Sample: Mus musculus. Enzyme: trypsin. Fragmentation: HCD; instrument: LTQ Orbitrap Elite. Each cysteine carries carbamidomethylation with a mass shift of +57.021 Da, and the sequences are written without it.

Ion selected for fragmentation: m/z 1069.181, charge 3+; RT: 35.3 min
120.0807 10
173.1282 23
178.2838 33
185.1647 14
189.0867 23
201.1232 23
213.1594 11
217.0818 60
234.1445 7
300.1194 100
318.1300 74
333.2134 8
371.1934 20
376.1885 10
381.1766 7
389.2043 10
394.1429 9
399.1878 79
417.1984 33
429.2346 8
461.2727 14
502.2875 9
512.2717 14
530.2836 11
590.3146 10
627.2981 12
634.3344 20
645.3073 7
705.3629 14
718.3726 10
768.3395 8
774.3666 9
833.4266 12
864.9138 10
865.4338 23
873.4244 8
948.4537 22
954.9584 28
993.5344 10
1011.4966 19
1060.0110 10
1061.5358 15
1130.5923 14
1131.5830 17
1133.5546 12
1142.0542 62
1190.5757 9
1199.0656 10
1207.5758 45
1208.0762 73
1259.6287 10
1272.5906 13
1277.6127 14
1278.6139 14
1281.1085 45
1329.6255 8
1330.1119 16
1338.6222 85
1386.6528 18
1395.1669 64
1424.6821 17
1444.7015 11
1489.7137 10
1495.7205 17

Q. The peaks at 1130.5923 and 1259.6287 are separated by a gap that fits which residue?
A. Peak-to-peak difference 129.0364; matches glutamate (E), residue mass 129.0426.

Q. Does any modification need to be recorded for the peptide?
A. Modifications to report: none.

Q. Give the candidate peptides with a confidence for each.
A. SETVLDFMFNLYQQTEEHKFQEQVSK
Conf.: confident, 99%
Other contenders: none

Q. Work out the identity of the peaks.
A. y2 (234.1445); y3 (333.2134); y4 (461.2727); y5 (590.3146); y6 (718.3726); y7 (865.4338); y8 (993.5344); y9 (1130.5923); y10 (1259.6287); y12 (1489.7137); y14++ (873.4244); y15++ (954.9584); y16++ (1011.4966); y18++ (1142.0542); y19++ (1207.5758); y20++ (1281.1085); y21++ (1338.6222); y22++ (1395.1669); y23++ (1444.7015); b2 (217.0818); b3 (318.1300); b4 (417.1984); b5 (530.2836); b6 (645.3073); y14-NH3++ (864.9138); y17-NH3++ (1060.0110); y19-NH3++ (1199.0656); y20-NH3++ (1272.5906); y21-H2O++ (1329.6255); y21-NH3++ (1330.1119); y22-NH3++ (1386.6528); b3-H2O (300.1194); b4-H2O (399.1878); b5-H2O (512.2717); b6-H2O (627.2981); b7-H2O (774.3666); a2 (189.0867); a4 (389.2043); a5 (502.2875); internal-TV-CO (173.1282); internal-TV (201.1232); internal-LDF (376.1885); internal-DFM (394.1429); internal-TVLD (429.2346); immonium F (120.0807); y19++ isotope (1208.0762)
Probably co-isolated: IVEEANKAFEYNMQIFSELDQAGSMLAR (3+), giving b2 (213.1594); y6 (634.3344); y8 (833.4266); y9 (948.4537); y10 (1061.5358); y11 (1190.5757); y12 (1277.6127); y13 (1424.6821)